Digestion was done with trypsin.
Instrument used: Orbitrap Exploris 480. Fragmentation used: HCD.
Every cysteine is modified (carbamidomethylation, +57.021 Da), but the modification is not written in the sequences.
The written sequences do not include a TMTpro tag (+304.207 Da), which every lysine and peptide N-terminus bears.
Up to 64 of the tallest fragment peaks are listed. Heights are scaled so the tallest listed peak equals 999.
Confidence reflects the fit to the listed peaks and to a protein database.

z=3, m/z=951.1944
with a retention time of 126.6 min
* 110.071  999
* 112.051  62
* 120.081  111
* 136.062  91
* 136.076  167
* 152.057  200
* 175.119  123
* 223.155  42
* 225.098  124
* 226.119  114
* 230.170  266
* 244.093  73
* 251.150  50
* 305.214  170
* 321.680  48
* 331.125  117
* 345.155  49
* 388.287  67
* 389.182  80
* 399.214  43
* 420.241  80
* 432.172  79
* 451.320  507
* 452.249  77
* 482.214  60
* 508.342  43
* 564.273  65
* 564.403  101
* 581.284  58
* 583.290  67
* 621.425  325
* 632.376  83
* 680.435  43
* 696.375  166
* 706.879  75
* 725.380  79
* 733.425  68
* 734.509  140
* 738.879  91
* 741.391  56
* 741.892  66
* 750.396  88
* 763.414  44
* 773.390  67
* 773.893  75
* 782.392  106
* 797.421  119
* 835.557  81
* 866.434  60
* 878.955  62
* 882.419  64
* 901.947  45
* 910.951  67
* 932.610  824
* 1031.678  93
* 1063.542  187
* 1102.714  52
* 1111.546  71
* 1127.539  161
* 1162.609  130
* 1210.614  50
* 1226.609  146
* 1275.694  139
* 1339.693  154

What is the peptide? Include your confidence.
M(ox)MITSQDVLHSWAVPTLGLK - good

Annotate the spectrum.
{"110.07": "imm H", "932.61": "y_6", "451.32": "y_1", "621.43": "y_3", "1063.54": "b_7-CH4SO", "305.21": "intact tag", "696.38": "b_3", "1127.54": "b_7", "1339.69": "b_9", "1226.61": "b_8", "734.51": "y_4", "1275.69": "b_9-CH4SO", "1162.61": "b_8-CH4SO", "225.10": "int. HS", "797.42": "b_4", "331.13": "int. SQD", "782.39": "b_11++", "564.40": "y_2", "1031.68": "y_7", "738.88": "b_10++", "632.38": "b_3-CH4SO", "835.56": "y_5", "432.17": "int. TSQD", "452.25": "b_1", "773.89": "b_11-H2O++ isotope", "244.09": "int. QD", "733.43": "b_4-CH4SO", "910.95": "b_13++", "583.29": "b_2", "773.39": "b_11-H2O++", "482.21": "int. HSWA", "1102.71": "y_8", "251.15": "int. LH", "345.16": "int. SWA", "901.95": "b_13-H2O++", "223.16": "int. LH-CO"}

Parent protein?
Cytochrome c oxidase subunit 2 (MT-CO2, P00403), residues 152 to 171.

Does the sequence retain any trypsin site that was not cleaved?
None.